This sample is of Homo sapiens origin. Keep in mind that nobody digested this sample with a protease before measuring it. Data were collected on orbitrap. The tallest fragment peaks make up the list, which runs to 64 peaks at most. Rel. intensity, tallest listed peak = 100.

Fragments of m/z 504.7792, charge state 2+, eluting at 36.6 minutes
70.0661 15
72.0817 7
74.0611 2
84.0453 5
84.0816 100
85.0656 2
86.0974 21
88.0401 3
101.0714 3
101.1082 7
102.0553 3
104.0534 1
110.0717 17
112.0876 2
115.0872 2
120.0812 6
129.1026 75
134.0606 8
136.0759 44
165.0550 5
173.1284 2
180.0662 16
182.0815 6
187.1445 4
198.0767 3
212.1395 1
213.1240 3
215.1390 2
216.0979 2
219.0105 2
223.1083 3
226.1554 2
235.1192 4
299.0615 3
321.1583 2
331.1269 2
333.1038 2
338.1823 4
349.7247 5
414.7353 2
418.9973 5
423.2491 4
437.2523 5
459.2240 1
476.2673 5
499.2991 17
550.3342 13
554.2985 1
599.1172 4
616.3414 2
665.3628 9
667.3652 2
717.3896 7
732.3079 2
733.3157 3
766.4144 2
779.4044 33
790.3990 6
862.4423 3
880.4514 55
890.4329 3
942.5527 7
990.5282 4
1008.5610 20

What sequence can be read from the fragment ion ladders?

Precursor neutral mass is 1007.544 Da (m/z 504.7792, charge state 2+).

y series, C-terminal end first, starting from the mass of water plus a proton (19.018):
y1 182.0815: +163.0637 = Y
y2 338.1823: +156.1008 = R
y3 437.2523: +99.0700 = V
y4 550.3342: +113.0819 = L/I
y5 665.3628: +115.0286 = D
y6 779.4044: +114.0416 = N
y7 880.4514: +101.0470 = T
Gap between the last y ion and the whole peptide (MH+): 128.10 = K

The peptide assignment is KTNDIVRY, for which the calculated mass is 1007.540 Da. Telling L from I takes more than these masses.

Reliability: 0.99
Peak labels: 72.08 Imm-V, 74.06 Imm-T, 84.08 Imm-K-NH3, 86.10 Imm-L/I, 88.04 Imm-D, 101.11 a(1), 112.09 Imm-R-NH3, 136.08 Imm-Y, 182.08 y(1), 212.14 b(2)-H2O, 213.12 b(2)-NH3, 321.16 y(2)-NH3, 331.13 internal TND, 338.18 y(2), 437.25 y(3), 459.22 b(4), 550.33 y(4), 554.30 b(5)-H2O, 665.36 y(5), 779.40 y(6), 862.44 y(7)-H2O, 880.45 y(7)